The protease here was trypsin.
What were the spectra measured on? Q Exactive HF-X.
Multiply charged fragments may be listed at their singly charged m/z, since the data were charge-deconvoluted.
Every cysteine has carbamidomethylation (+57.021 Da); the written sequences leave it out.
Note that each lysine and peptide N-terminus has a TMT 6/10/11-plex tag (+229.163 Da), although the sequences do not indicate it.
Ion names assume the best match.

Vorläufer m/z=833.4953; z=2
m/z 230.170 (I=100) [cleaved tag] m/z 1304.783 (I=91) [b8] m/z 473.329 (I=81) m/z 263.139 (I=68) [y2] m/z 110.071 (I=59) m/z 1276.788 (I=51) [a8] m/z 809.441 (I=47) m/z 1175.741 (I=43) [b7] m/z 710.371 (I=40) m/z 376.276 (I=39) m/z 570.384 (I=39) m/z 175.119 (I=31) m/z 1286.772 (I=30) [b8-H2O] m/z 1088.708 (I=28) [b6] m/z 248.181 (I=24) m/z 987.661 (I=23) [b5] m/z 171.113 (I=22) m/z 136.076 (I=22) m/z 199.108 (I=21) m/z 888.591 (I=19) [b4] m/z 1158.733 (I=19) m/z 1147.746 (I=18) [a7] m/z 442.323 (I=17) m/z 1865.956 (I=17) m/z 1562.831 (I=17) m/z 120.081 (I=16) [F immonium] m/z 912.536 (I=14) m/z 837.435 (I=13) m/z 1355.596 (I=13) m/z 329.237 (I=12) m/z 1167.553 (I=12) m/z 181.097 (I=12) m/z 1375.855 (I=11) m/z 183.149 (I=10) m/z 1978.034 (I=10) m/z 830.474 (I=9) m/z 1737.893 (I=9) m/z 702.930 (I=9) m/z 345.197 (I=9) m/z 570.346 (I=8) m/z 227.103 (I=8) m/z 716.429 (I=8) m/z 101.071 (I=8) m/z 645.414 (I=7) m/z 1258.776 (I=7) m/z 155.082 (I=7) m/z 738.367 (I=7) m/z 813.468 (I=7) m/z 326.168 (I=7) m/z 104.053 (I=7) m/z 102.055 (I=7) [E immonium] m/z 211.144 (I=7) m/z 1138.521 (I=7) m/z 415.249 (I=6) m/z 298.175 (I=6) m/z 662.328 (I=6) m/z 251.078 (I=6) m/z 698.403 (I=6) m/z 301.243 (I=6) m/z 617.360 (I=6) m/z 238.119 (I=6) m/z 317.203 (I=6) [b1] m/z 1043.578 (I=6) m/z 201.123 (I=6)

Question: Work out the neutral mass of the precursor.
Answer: 1664.976 Da, from (m/z − 1.00728) × 2.

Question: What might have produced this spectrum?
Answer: SKITVTSEVPF
How sure: very strong, 99%

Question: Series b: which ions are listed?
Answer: b1, b4, b5, b6, b7 and b8.

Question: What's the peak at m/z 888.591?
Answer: For m/z 888.591, the assignment is b4: the first 4 residues (SKIT), charge 1+.

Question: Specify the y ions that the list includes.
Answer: y2.